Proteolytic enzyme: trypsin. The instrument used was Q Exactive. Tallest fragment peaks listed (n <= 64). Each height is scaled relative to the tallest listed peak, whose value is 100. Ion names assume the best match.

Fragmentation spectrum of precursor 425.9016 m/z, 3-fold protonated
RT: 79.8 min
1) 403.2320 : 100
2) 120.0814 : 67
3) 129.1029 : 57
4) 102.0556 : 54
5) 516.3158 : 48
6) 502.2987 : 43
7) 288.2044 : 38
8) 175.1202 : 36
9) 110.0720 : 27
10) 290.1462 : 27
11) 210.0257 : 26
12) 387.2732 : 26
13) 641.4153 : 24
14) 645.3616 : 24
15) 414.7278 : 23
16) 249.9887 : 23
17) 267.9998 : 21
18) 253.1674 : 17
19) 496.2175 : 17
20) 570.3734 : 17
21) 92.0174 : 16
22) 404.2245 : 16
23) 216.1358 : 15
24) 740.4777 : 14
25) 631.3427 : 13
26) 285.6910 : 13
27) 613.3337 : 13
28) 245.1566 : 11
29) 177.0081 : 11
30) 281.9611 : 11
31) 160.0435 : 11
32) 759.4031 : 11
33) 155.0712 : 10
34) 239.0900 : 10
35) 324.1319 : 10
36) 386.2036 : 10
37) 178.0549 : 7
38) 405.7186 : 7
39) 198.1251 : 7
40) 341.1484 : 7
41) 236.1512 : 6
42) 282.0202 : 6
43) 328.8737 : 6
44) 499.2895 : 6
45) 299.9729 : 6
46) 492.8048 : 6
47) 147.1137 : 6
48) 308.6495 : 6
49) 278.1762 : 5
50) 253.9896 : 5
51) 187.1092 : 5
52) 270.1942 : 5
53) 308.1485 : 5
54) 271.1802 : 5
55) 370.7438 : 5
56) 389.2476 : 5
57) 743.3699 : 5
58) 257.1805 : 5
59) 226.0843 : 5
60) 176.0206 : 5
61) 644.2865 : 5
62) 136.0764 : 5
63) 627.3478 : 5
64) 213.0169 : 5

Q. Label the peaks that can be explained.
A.
- y2 +RD, 290.1462
- y3 +L, 403.2320
- y4 +L, 516.3158
- y5 +E, 645.3616
- y6 +N, 759.4031
- b2 +SK, 216.1358
- b6, 631.3427
- y5-H2O, 627.3478
- b2-H2O, 198.1251
- b4-H2O, 386.2036
- b5-H2O, 499.2895
- b6-H2O, 613.3337
- b7-NH3, 743.3699
- imm(E), 102.0556

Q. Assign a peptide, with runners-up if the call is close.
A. SKTSINELLRD
Confidence in the match: high
Could also be: none